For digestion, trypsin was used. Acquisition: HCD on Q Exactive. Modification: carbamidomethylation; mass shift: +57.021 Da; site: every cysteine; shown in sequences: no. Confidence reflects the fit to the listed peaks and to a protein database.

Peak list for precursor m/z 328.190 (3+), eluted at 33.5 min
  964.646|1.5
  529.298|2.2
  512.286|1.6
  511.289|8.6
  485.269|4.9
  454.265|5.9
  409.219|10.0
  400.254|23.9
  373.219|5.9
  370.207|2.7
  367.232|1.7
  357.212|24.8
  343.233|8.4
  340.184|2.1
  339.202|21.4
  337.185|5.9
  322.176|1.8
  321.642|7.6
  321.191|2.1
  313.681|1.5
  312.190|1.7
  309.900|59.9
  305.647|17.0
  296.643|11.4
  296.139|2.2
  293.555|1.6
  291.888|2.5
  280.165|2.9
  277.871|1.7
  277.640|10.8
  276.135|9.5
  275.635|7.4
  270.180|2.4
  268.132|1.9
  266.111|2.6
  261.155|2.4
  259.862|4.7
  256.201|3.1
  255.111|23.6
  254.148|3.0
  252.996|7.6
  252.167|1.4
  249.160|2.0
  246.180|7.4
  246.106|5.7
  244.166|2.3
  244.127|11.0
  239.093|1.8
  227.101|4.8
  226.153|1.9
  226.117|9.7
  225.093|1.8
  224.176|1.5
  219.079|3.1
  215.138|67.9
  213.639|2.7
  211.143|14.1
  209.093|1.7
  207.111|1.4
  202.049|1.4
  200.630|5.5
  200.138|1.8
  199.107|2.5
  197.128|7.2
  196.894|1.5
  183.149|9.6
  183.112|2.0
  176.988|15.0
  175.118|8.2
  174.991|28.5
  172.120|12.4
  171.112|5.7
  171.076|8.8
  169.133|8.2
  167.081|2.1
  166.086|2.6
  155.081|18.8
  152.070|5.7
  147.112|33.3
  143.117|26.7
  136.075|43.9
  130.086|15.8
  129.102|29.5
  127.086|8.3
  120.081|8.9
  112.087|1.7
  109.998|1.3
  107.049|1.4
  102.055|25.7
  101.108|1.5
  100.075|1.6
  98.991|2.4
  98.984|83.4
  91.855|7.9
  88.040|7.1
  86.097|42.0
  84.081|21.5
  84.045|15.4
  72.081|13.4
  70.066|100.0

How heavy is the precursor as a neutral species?
(m/z − 1.00728) × 3 = 981.548 Da.

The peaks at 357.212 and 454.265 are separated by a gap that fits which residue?
Difference 97.053, in line with proline (P) (residue mass 97.053).

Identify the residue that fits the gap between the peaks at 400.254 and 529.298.
gap=129.044; residue=glutamate (E); residue mass=129.043

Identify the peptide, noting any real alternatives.
DKLPEGPVK (confident, 99%)

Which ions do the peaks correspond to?
147.112 = y1; 246.180 = y2; 343.233 = y3; 172.120 = y3^2; 400.254 = y4; 200.630 = y4^2; 529.298 = y5; 313.681 = y6^2; 244.127 = b2; 357.212 = b3; 454.265 = b4; 129.102 = y1-H2O; 130.086 = y1-NH3; 511.289 = y5-H2O; 226.117 = b2-H2O; 227.101 = b2-NH3; 339.202 = b3-H2O; 340.184 = b3-NH3; 88.040 = a1; 254.148 = GPV internal; 70.066 = imm P; 72.081 = imm V; 84.045 = imm E-H2O; 84.081 = imm K-NH3; 86.097 = imm L/I; 101.108 = imm K; 102.055 = imm E